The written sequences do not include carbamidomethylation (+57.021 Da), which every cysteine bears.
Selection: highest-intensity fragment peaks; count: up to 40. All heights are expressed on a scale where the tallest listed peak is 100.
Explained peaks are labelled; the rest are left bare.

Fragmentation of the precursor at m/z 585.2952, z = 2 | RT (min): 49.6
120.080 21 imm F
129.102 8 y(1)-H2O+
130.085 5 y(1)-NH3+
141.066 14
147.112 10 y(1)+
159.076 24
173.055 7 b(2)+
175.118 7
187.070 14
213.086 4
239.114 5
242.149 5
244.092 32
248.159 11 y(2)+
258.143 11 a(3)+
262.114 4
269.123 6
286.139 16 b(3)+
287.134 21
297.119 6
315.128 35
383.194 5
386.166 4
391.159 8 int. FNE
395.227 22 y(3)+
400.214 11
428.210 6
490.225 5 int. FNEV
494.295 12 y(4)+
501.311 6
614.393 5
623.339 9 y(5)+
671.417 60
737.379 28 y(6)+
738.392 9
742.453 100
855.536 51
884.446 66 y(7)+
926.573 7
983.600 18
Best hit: DGIFNEVFTK
Probability: 99%
Mods: none
Chemical formula: C54H80N12O17
Mass error: -0.5 ppm
Cleavages seen: 8 of 9
Species: Caenorhabditis elegans

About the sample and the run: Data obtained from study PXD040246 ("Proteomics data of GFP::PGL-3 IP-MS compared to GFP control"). The biological source of the sample is Caenorhabditis elegans. Digestion was done with trypsin. Acquisition details: instrument Orbitrap Exploris 480, fragmentation HCD.